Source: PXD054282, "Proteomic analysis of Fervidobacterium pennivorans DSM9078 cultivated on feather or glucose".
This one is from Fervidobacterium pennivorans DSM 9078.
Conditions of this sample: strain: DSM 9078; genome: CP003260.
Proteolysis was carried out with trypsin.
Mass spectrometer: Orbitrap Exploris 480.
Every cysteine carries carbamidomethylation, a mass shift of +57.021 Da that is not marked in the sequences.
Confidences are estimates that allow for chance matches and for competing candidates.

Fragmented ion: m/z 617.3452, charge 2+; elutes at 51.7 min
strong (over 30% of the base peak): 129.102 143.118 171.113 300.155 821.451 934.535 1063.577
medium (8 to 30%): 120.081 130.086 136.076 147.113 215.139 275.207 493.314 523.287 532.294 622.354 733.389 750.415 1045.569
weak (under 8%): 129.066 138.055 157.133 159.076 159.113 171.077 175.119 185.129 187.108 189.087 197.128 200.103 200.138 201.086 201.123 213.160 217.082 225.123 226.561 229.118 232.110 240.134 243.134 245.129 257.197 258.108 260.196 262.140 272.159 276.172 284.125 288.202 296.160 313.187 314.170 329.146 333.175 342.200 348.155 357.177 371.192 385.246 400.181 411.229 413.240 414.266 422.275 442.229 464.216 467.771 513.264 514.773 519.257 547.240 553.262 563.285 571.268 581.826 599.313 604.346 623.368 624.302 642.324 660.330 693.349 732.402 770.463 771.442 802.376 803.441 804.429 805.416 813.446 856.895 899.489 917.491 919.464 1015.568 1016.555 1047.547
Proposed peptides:
#1 AVEIAQEAFKK - 99%
Mods: none | Elemental formula: C56H92N14O17 | Mass error: -0.5 ppm | Bonds covered: 10 of 10 | Source protein: Xaa-Pro aminopeptidase (Ferpe_0658, H9UB94) | Precursor neutral mass: 1232.676 Da | Peptide ends: one end was not made by the enzyme
Identified fragments: 147.11: y1; 275.21: y2; 422.28: y3; 493.31: y4; 622.35: y5; 750.42: y6; 821.45: y7; 411.23: y7++; 934.54: y8; 467.77: y8++; 1063.58: y9; 532.29: y9++; 581.83: y10++; 171.11: b2; 300.16: b3; 413.24: b4; 129.10: y1-H2O; 130.09: y1-NH3; 257.20: y2-H2O; 604.35: y5-H2O; 732.40: y6-H2O; 733.39: y6-NH3; 803.44: y7-H2O; 804.43: y7-NH3; 1045.57: y9-H2O; 523.29: y9-H2O++; 143.12: a2; 272.16: a3; 385.25: a4; 157.13: internal IA-CO; 185.13: internal IA; 200.10: internal AQ; 201.09: internal EA; 201.12: internal VE-CO; 215.14: internal EI-CO; 225.12: internal EI-H2O; 229.12: internal VE; 243.13: internal EI; 258.11: internal QE; 276.17: internal FK; 296.16: internal EIA-H2O; 313.19: internal IAQ; 314.17: internal EIA; 329.15: internal AQE; 342.20: internal VEI; 348.16: internal EAF; 400.18: internal AQEA; 442.23: internal EIAQ; 120.08: immonium F